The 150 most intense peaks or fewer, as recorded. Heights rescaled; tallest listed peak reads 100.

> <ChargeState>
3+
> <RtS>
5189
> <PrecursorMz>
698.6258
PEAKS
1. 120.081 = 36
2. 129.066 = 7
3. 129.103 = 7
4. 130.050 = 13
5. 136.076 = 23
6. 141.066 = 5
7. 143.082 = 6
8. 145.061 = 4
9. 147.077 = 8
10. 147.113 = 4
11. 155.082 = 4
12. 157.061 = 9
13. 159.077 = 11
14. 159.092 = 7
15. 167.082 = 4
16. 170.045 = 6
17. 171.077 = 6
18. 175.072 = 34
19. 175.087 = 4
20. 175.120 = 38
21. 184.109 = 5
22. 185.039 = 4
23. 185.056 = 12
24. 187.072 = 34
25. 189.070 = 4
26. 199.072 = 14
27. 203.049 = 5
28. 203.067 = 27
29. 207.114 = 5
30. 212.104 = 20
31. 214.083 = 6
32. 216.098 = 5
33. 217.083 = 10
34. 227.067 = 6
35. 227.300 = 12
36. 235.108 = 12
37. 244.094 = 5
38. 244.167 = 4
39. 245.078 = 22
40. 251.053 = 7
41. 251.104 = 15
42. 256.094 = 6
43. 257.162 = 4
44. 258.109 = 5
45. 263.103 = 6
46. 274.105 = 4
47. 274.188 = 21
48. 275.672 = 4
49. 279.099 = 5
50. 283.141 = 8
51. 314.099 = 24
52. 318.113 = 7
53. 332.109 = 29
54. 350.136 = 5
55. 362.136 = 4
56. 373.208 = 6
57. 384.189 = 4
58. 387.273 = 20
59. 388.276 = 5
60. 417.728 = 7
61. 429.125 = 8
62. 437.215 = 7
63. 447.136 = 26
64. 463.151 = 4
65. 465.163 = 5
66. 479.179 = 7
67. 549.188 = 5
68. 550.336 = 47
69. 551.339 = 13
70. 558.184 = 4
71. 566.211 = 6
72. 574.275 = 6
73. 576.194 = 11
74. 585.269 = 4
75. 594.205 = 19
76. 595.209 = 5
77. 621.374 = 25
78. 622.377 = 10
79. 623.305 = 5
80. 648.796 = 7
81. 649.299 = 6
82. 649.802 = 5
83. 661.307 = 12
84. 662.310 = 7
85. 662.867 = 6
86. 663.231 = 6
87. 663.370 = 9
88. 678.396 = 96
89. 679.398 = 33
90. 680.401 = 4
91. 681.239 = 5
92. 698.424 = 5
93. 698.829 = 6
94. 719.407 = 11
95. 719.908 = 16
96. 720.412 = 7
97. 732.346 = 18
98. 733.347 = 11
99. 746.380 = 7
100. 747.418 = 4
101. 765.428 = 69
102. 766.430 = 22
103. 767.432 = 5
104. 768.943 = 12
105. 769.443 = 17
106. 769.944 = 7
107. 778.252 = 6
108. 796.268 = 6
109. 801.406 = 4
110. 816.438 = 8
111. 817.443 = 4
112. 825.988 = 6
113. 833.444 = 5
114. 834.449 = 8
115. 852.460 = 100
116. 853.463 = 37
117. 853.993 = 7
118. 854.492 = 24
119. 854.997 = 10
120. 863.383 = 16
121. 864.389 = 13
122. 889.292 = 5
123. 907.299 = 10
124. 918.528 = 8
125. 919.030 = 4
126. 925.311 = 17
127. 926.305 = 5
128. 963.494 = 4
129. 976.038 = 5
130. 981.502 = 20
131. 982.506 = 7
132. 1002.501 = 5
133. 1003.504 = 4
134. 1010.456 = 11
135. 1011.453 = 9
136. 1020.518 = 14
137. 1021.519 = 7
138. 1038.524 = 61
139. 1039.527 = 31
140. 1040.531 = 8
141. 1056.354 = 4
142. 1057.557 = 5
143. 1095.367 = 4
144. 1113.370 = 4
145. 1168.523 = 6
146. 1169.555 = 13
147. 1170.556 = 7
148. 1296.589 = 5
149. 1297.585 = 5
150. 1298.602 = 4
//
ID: DSEDFSDEMGESSGAYIVR
Confidence: very strong, 99%
PTMs: none; Chemical formula: C86H128N22O37S; Matched intensity: 68%; Bond coverage: 17 of 18; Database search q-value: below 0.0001; Source protein: Sucrose-phosphate synthase 1 (SPS1, Q94BT0); Protein positions: 242-260
Labelled peaks: 120.08 (immonium F) | 129.07 (int(GA)) | 136.08 (immonium Y) | 145.06 (int(SG)) | 159.08 (int(GE-CO)) | 175.07 (a(2)) | 175.12 (y(1)) | 185.06 (b(2)-H2O) | 187.07 (int(GE)) | 189.07 (int(MG)) | 199.07 (int(SE-H2O)) | 203.07 (b(2)) | 207.11 (int(FS-CO)) | 216.10 (int(SGA)) | 217.08 (int(SE)) | 227.07 (int(ED-H2O)) | 235.11 (int(FS)) | 245.08 (int(ED)) | 256.09 (int(GES-H2O)) | 257.16 (y(2)-NH3) | 263.10 (int(DF)) | 274.11 (int(GES)) | 274.19 (y(2)) | 275.67 (y(4)(2+)) | 314.10 (b(3)-H2O) | 318.11 (int(EMG)) | 332.11 (b(3)) | 350.14 (int(DFS)) | 387.27 (y(3)) | 388.28 (y(3) isotope) | 417.73 (y(8)-H2O(2+)) | 429.13 (b(4)-H2O) | 447.14 (b(4)) | 463.15 (int(SDEM)) | 465.16 (int(DFSD)) | 479.18 (int(SEDF)) | 550.34 (y(4)) | 551.34 (y(4) isotope) | 566.21 (a(5)) | 576.19 (b(5)-H2O) | 594.21 (b(5)) | 595.21 (b(5) isotope) | 621.37 (y(5)) | 622.38 (y(5) isotope) | 663.23 (b(6)-H2O) | 678.40 (y(6)) | 679.40 (y(6) isotope) | 680.40 (y(6) 2nd isotope) | 681.24 (b(6)) | 747.42 (y(7)-H2O) | 765.43 (y(7)) | 766.43 (y(7) isotope) | 767.43 (y(7) 2nd isotope) | 778.25 (b(7)-H2O) | 796.27 (b(7)) | 834.45 (y(8)-H2O) | 852.46 (y(8)) | 853.46 (y(8) isotope) | 907.30 (b(8)-H2O) | 925.31 (b(8)) | 963.49 (y(9)-H2O) | 981.50 (y(9)) | 982.51 (y(9) isotope) | 1020.52 (y(10)-H2O) | 1021.52 (y(10)-H2O isotope) | 1038.52 (y(10)) | 1039.53 (y(10) isotope) | 1040.53 (y(10) 2nd isotope) | 1056.35 (b(9)) | 1095.37 (b(10)-H2O) | 1113.37 (b(10)) | 1169.56 (y(11)) | 1170.56 (y(11) isotope)

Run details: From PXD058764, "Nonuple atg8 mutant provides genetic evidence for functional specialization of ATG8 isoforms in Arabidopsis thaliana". The sample was taken from Arabidopsis thaliana. Enzyme used for proteolysis: trypsin. Mass spectrometer: Orbitrap Exploris 480. Fragmentation method: HCD.